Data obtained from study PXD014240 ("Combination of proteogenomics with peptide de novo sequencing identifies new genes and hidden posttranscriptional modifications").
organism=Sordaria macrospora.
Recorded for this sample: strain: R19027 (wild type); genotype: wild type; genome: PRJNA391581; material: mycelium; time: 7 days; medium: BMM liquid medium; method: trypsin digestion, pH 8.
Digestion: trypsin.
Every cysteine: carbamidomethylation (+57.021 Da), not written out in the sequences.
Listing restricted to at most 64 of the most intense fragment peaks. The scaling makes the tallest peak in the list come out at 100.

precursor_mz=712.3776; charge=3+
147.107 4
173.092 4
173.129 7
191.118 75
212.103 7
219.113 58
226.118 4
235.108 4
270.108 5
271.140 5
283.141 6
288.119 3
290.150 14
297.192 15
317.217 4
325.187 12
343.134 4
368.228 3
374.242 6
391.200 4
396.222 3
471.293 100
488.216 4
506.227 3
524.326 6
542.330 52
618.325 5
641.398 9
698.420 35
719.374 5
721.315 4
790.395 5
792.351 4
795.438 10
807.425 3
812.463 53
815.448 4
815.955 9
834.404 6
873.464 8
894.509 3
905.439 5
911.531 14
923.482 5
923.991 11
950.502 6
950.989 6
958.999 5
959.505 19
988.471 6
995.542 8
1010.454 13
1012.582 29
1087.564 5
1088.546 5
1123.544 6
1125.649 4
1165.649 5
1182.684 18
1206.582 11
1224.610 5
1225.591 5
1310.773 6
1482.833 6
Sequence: AFATDFGDKGITVNGVAPGGIK
Certainty: 0.99
Modifications: none
Formula: C96H151N25O30
Monoisotopic mass: 2134.1059 Da
Precursor error: +2.4 ppm
Bonds covered: 17 of 21
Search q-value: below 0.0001
Observed mass: 2134.111 Da
Peak assignments: y3+ (317.217), y4+ (374.242), y5+ (471.293), y6+ (542.330), y7+ (641.398), y8+ (698.420), y9+ (812.463), y10+ (911.531), y11+ (1012.582), y12+ (1125.649), y13+ (1182.684), y14+ (1310.773), y16+ (1482.833), y17++ (815.448), y19++ (923.482), y20++ (958.999), b2+ (219.113), b3+ (290.150), b4+ (391.200), b5+ (506.227), b10+ (1010.454), b11+ (1123.544), b12+ (1224.610), y9-NH3+ (795.438), y10-NH3+ (894.509), y11-NH3+ (995.542), y13-NH3+ (1165.649), y20-NH3++ (950.502), b5-H2O+ (488.216), b12-H2O+ (1206.582), a2+ (191.118), int. AT (173.092), int. PGG (212.103), int. APG (226.118), int. ATD-H2O (270.108), int. VNG (271.140), int. APGG (283.141), int. ATD (288.119), int. GVAP (325.187), y19++ isotope (923.991)